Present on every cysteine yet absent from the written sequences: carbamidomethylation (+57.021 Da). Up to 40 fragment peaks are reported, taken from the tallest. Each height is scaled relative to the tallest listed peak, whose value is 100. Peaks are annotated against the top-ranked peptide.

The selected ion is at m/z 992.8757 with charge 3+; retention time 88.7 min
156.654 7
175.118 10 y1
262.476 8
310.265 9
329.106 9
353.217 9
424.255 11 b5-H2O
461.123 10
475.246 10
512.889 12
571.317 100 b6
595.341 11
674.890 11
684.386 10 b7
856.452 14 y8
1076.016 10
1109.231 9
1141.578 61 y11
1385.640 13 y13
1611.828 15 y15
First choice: ASVALELLTGPSLLILDEPTSGLDPALDR
Conf.: 90%
Modified residues: none
Error: -0.5 ppm
Share of listed intensity explained: 67%
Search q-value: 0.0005
Precursor neutral mass: 2975.605 Da
Order taken from the database: A1-E6, L8-L14, D17-E18, P19-S21, G22-D28

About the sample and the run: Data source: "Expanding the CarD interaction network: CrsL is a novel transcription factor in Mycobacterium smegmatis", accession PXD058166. Sample origin: Mycolicibacterium smegmatis. Conditions of this sample: material: cells; genotype: CarD-FLAG; treatment: anhydrotetracycline induction; dose: 1 ng/mL anhydrotetracycline; time: stationary phase (24 h); medium: Middlebrook 7H9 with 0.2% glycerol and 0.05% Tween 80; extract: anti-FLAG immunoprecipitation eluate. Enzyme: trypsin. The spectra come from Orbitrap Fusion Lumos, and fragmentation was by HCD.